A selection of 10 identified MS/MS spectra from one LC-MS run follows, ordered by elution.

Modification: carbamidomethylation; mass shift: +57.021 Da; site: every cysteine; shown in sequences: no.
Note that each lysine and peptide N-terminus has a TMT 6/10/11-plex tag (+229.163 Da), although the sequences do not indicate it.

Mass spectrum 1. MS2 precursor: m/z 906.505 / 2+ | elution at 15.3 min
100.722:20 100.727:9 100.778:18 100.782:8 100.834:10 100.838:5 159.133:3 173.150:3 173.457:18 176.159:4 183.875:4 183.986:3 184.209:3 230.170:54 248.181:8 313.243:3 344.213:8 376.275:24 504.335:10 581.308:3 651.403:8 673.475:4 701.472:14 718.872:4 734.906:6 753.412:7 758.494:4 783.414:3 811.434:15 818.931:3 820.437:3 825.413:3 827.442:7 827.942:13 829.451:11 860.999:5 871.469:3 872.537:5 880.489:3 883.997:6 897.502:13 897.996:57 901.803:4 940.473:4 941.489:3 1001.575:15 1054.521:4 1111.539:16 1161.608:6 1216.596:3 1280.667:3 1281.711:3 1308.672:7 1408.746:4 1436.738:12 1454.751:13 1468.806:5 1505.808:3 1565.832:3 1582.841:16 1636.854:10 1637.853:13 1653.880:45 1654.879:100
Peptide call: NKGNECFQK
Confidence in the match: 99%
Chemical formula: C70[13C]12H133N18[15N]3O22S; Matched intensity: 43%; Backbone bonds with an ion: 8 of 8; Precursor neutral mass: 1810.995 Da; Stretches of unproven order: none
Fragment matches:
ion	m/z
tag ion	230.170
b_1	344.213
y_1	376.275
y_2	504.335
b_6²⁺	581.308
y_3	651.403
a_2	673.475
b_2	701.472
b_8²⁺	718.872
y_8²⁺	734.906
b_3	758.494
y_4	811.434
b_4	872.537
p-H2O²⁺	897.502
p-NH3²⁺	897.996
y_5	940.473
b_5	1001.575
y_6	1054.521
y_7	1111.539
b_6	1161.608
b_7	1308.672
a_8	1408.746
b_8	1436.738
y_8	1468.806

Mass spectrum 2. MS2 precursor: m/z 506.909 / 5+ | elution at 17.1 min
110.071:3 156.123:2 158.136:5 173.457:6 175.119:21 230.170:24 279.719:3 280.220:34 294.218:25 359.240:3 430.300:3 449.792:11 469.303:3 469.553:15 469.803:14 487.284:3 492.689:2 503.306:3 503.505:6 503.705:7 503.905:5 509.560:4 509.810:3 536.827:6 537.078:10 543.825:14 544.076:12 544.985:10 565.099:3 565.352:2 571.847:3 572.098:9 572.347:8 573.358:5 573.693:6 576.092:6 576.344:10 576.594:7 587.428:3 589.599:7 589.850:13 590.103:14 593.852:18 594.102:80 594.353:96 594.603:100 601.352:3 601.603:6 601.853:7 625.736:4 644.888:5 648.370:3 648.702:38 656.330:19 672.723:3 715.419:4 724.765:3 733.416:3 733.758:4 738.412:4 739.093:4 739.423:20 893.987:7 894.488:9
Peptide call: KPVDKFKDCHLAR
Confidence in the match: 90%
Chemical formula: C103[13C]16H196N26[15N]4O27S; Matched intensity: 23%; Backbone bonds with an ion: 5 of 12; Precursor neutral mass: 2529.509 Da; Stretches of unproven order: P2-D4, K5-D8, C9-H10, L11-A12
Fragment matches:
ion	m/z
imm H	110.071
y_1	175.119
tag ion	230.170
b_1²⁺	294.218
y_3	359.240
b_4²⁺	449.792
p-H2O⁵⁺	503.306
p-NH3⁵⁺	503.505
p-NH3⁵⁺ 13C	503.705
p-NH3⁵⁺ 13C2	503.905
y_9³⁺	544.985
b_1	587.428
b_8³⁺	625.736
y_12³⁺	648.702
y_5	656.330
b_10³⁺	724.765

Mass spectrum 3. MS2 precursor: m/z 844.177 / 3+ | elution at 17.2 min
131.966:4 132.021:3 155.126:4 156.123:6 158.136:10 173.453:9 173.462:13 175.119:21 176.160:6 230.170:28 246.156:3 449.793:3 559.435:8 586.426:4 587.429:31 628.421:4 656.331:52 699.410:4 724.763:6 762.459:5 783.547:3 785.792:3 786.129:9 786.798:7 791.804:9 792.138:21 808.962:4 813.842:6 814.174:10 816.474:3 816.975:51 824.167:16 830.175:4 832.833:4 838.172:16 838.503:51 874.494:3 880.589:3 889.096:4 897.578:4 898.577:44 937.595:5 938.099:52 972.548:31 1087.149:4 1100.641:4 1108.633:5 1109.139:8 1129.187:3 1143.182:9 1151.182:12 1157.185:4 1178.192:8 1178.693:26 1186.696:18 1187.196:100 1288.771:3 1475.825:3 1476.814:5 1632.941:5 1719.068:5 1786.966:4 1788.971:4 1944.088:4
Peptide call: KPVDKFKDCHLAR
Confidence in the match: 99%
Chemical formula: C103[13C]16H196N26[15N]4O27S; Matched intensity: 55%; Backbone bonds with an ion: 8 of 12; Precursor neutral mass: 2529.509 Da; Stretches of unproven order: P2-V3, F6-K7, C9-L11
Fragment matches:
ion	m/z
y_1	175.119
tag ion	230.170
y_2	246.156
b_4²⁺	449.793
a_1	559.435
b_1	587.429
b_5²⁺	628.421
y_5	656.331
b_3	783.547
y_9²⁺	816.975
p-H2O³⁺	838.172
p-NH3³⁺	838.503
y_10²⁺	874.494
b_7²⁺	880.589
b_4	898.577
b_8²⁺	938.099
y_12²⁺	972.548
b_11²⁺	1143.182
b_12²⁺	1178.693
y_9	1632.941
y_12	1944.088

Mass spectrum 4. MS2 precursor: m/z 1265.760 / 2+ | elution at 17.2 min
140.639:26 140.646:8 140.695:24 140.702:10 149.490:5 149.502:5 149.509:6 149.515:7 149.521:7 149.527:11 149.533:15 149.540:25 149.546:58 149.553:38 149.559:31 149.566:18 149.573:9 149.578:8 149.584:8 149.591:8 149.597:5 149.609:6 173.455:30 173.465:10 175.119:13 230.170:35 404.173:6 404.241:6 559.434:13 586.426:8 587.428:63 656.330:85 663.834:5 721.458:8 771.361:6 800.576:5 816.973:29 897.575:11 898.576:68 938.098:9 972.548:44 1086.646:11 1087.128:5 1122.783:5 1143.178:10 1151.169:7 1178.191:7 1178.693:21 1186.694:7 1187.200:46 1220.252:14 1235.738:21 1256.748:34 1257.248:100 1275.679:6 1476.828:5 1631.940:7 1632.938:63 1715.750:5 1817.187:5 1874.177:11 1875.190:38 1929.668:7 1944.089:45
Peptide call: KPVDKFKDCHLAR
Confidence in the match: 99%
Chemical formula: C103[13C]16H196N26[15N]4O27S; Matched intensity: 54%; Backbone bonds with an ion: 8 of 12; Precursor neutral mass: 2529.505 Da; Stretches of unproven order: P2-D4, F6-K7, C9-H10
Fragment matches:
ion	m/z
y_1	175.119
tag ion	230.170
a_1	559.434
b_1	587.428
y_5	656.330
y_6	771.361
y_9²⁺	816.973
b_4	898.576
b_8²⁺	938.098
y_12²⁺	972.548
b_10²⁺	1086.646
b_11²⁺	1143.178
b_12²⁺	1178.693
p-H2O²⁺	1256.748
p-NH3²⁺	1257.248
y_8	1275.679
y_9	1632.938
b_8	1875.190
y_12	1944.089

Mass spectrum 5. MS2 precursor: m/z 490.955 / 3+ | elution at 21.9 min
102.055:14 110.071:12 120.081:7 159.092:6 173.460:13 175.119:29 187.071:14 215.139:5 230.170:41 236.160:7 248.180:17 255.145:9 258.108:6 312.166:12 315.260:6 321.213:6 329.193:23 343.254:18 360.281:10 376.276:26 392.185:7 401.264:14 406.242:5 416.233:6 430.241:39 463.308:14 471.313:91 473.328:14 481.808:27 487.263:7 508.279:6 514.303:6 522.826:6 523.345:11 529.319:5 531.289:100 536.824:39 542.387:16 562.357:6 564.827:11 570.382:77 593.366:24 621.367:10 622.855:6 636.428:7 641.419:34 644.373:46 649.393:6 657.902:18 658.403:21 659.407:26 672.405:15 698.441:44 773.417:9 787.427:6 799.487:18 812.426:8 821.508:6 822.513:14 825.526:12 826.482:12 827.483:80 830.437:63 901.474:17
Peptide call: LQVAGEITTGPR
Confidence in the match: 99%
Chemical formula: C61[13C]4H112N17[15N]O20; Matched intensity: 64%; Backbone bonds with an ion: 10 of 11; Precursor neutral mass: 1469.843 Da; Stretches of unproven order: G10-P11
Fragment matches:
ion	m/z
imm E	102.055
y_1	175.119
int GE	187.071
int IT	215.139
tag ion	230.170
y_2-NH3	255.145
int AGE	258.108
y_3-NH3	312.166
a_1	315.260
y_3	329.193
b_1	343.254
y_4	430.241
b_2	471.313
y_5	531.289
a_3	542.387
b_3	570.382
b_4	641.419
y_6	644.373
b_5	698.441
y_7	773.417
a_6	799.487
y_8-H2O	812.426
b_6	827.483
y_8	830.437
y_9	901.474

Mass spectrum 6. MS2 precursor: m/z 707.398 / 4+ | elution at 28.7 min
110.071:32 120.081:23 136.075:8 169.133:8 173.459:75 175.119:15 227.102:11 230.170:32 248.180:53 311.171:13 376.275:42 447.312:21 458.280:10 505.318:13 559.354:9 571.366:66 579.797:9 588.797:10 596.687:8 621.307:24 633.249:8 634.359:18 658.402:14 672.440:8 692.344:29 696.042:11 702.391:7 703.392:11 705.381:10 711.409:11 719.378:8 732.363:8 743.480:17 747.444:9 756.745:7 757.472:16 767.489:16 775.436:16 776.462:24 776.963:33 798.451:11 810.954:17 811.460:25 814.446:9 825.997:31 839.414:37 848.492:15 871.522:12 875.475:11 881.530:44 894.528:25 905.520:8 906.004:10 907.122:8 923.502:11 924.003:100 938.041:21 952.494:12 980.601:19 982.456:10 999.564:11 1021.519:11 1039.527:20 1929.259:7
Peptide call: EVIPVNVPEAQEEMKEVAK
Confidence in the match: 90%
Chemical formula: C117[13C]12H215N26[15N]3O38S; Matched intensity: 37%; Backbone bonds with an ion: 11 of 18; Precursor neutral mass: 2825.563 Da; Stretches of unproven order: E1-V2, P4-V5, E12-V17
Fragment matches:
ion	m/z
tag ion	230.170
int PVN	311.171
y_1	376.275
y_2	447.312
b_2	458.280
b_3	571.366
y_4-NH3	658.402
y_8²⁺	711.409
b_5	767.489
y_9²⁺	775.436
y_10²⁺	810.954
y_10²⁺ 13C	811.460
y_11²⁺	875.475
b_6	881.530
y_12²⁺	924.003
b_7	980.601

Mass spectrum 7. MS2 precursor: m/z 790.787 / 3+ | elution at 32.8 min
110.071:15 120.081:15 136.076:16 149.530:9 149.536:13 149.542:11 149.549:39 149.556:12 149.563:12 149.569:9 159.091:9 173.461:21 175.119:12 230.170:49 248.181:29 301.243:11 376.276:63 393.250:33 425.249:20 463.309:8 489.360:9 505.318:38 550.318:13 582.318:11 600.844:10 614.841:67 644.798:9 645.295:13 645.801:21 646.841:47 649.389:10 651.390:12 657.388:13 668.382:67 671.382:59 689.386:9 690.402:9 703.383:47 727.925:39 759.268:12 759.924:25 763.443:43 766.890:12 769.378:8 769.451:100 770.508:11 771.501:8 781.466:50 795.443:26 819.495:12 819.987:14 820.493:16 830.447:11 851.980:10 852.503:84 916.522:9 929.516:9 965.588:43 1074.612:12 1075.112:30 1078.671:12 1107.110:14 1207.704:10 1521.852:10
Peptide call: M(ox)KDWQEIIALYEK
Confidence in the match: 99%
Chemical formula: C101[13C]12H179N20[15N]3O29S; Matched intensity: 49%; Backbone bonds with an ion: 9 of 12; Precursor neutral mass: 2369.339 Da; Stretches of unproven order: M1-D3, W4-Q5
Fragment matches:
ion	m/z
imm Y	136.076
imm W	159.091
tag ion	230.170
y_1	376.276
b_3²⁺	425.249
y_2	505.318
b_5²⁺	582.318
b_6²⁺	646.841
y_3	668.382
b_7²⁺	703.383
b_8²⁺	759.924
p-CH4SO³⁺	769.451
y_4	781.466
b_9²⁺	795.443
b_10²⁺	851.980
y_5	852.503
y_6	965.588
y_7	1078.671
y_8	1207.704
y_10	1521.852

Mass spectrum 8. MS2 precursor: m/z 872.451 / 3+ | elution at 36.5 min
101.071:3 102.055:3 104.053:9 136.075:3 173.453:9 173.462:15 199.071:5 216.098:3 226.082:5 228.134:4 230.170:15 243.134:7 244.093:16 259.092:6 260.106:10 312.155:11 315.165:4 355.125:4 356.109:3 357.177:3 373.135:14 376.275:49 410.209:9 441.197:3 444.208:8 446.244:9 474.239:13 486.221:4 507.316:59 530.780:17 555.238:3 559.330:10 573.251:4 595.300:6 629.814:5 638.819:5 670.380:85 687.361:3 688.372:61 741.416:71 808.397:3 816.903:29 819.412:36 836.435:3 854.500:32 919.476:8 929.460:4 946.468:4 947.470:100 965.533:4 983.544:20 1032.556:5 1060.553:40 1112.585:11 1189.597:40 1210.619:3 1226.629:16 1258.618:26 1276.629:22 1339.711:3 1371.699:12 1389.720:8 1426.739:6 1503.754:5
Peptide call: TDLEMQIESLNEELAYMK
Confidence in the match: 99%
Chemical formula: C108[13C]8H189N23[15N]2O38S2; Matched intensity: 85%; Backbone bonds with an ion: 16 of 17; Precursor neutral mass: 2614.331 Da; Stretches of unproven order: T1-D2
Fragment matches:
ion	m/z
imm Q	101.071
imm E	102.055
imm M	104.053
imm Y	136.075
int NE-CO	216.098
int NE-H2O	226.082
int LN	228.134
tag ion	230.170
int LE	243.134
int NE	244.093
int EE	259.092
int MQ	260.106
int SLN	315.165
int NEE-H2O	355.125
int LNE	357.177
int NEE	373.135
y_1	376.275
int ESLN	444.208
b_2	446.244
int LNEE	486.221
y_2	507.316
b_3	559.330
y_3	670.380
b_4	688.372
y_4	741.416
b_5	819.412
y_5	854.500
a_6	919.476
b_6-H2O	929.460
b_6	947.470
y_6-H2O	965.533
y_6	983.544
a_7	1032.556
b_7	1060.553
y_7	1112.585
b_8	1189.597
y_8	1226.629
b_9-H2O	1258.618
b_9	1276.629
y_9	1339.711
b_10-H2O	1371.699
b_10	1389.720
y_10	1426.739
b_11	1503.754

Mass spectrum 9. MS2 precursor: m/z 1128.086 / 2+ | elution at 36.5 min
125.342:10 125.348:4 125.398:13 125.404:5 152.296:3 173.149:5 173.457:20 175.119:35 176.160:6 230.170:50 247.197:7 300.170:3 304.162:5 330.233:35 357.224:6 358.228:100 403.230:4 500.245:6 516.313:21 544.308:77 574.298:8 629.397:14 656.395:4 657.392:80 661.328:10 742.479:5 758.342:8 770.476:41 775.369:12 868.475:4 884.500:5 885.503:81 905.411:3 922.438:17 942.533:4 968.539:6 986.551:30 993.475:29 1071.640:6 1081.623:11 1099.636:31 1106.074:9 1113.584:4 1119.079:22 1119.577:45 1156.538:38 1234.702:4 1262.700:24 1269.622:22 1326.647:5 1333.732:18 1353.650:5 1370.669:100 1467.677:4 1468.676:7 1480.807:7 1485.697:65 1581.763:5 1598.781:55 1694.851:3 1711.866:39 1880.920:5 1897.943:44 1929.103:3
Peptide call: QWLIDTLYAFNSGNVER
Confidence in the match: 99%
Chemical formula: C100[13C]4H156N25[15N]O30; Matched intensity: 92%; Backbone bonds with an ion: 15 of 16; Precursor neutral mass: 2254.157 Da; Stretches of unproven order: G13-N14
Fragment matches:
ion	m/z
y_1	175.119
tag ion	230.170
int WL	300.170
y_2	304.162
a_1	330.233
b_1	358.228
y_3	403.230
y_4-NH3	500.245
a_2	516.313
b_2	544.308
y_5	574.298
a_3	629.397
b_3	657.392
y_6	661.328
a_4	742.479
y_7-NH3	758.342
b_4	770.476
y_7	775.369
b_5-NH3	868.475
b_5	885.503
y_8-NH3	905.411
y_8	922.438
b_6-H2O	968.539
b_6	986.551
y_9	993.475
a_7	1071.640
b_7-H2O	1081.623
b_7	1099.636
p-H2O²⁺	1119.079
p-NH3²⁺	1119.577
y_10	1156.538
a_8	1234.702
b_8	1262.700
y_11	1269.622
b_9	1333.732
y_12-NH3	1353.650
y_12	1370.669
y_13-H2O	1467.677
y_13-NH3	1468.676
b_10	1480.807
y_13	1485.697
y_14-NH3	1581.763
y_14	1598.781
y_15-NH3	1694.851
y_15	1711.866
y_16-NH3	1880.920
y_16	1897.943

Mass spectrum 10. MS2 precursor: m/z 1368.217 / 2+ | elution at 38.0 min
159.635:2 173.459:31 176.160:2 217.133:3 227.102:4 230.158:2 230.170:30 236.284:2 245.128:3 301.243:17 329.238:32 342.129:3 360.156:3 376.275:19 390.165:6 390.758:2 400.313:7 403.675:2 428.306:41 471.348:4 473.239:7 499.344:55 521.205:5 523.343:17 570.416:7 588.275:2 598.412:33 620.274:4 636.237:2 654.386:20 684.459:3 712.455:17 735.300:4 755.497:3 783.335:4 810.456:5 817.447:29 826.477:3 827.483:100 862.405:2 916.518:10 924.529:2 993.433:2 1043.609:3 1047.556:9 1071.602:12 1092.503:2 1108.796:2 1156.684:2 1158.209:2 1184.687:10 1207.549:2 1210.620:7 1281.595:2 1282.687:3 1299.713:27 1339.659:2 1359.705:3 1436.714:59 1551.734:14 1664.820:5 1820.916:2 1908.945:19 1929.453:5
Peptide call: VVAVNDPFIDPEYMVYMFK
Confidence in the match: 99%
Chemical formula: C124[13C]8H197N23[15N]2O33S2; Matched intensity: 89%; Backbone bonds with an ion: 18 of 18; Precursor neutral mass: 2734.419 Da; Stretches of unproven order: none
Fragment matches:
ion	m/z
int PF-CO	217.133
int PE	227.102
tag ion	230.170
int PF	245.128
a_1	301.243
b_1	329.238
int DPE	342.129
int DPF	360.156
y_1	376.275
int PEY	390.165
a_2	400.313
b_2	428.306
a_3	471.348
int DPFI	473.239
b_3	499.344
int PEYM	521.205
y_2	523.343
a_4	570.416
b_4	598.412
int PEYMV	620.274
y_3	654.386
a_5	684.459
b_5	712.455
int PEYMVY	783.335
b_6-NH3	810.456
y_4	817.447
b_6	827.483
y_5	916.518
b_7	924.529
a_8	1043.609
y_6	1047.556
b_8	1071.602
a_9	1156.684
b_9	1184.687
y_7	1210.620
b_10-NH3	1282.687
b_10	1299.713
y_8	1339.659
p-NH3²⁺	1359.705
y_9	1436.714
y_10	1551.734
y_11	1664.820
y_13	1908.945

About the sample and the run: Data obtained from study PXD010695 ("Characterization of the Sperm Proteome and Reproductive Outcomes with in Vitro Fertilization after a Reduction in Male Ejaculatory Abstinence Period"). The sample was obtained from Homo sapiens. Experimental condition: material: sperm from semen; clinical group: normal. Proteins were subjected to digestion with trypsin. The spectra come from Orbitrap Fusion, and fragmentation was by HCD.